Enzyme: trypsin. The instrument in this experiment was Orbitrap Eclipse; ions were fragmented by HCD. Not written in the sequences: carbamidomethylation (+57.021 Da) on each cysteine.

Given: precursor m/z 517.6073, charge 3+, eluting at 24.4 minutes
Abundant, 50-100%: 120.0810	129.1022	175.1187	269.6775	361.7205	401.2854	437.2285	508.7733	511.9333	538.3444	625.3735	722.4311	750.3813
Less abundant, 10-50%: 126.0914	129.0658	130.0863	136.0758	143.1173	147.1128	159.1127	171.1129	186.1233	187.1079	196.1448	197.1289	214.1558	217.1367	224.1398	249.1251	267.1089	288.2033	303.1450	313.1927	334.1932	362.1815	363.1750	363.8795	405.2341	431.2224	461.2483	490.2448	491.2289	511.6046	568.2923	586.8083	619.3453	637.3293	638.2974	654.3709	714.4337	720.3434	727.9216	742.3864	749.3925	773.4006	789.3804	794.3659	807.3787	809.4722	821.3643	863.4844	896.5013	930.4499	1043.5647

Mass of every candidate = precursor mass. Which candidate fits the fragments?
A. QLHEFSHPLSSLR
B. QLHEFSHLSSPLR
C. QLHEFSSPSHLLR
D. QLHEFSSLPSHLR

C, namely QLHEFSSPSHLLR. Matched b and y ions by option: 7 for A, 7 for B, 14 for C and 9 for D.

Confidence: 99%
Fragment ions: 120.0810 = immonium F; 175.1187 = y1+; 214.1558 = a2+; 224.1398 = b2-H2O+; 267.1089 = internal HE; 269.6775 = y4++; 288.2033 = y2+; 313.1927 = y5++; 361.7205 = y6++; 362.1815 = b3-NH3+; 401.2854 = y3+; 405.2341 = y7++; 437.2285 = y11+++; 490.2448 = b4-H2O+; 491.2289 = b4-NH3+; 511.6046 = parent-H2O+++; 511.9333 = parent-NH3+++; 538.3444 = y4+; 586.8083 = y10++; 625.3735 = y5+; 638.2974 = b5-NH3+; 722.4311 = y6+; 809.4722 = y7+; 896.5013 = y8+; 1043.5647 = y9+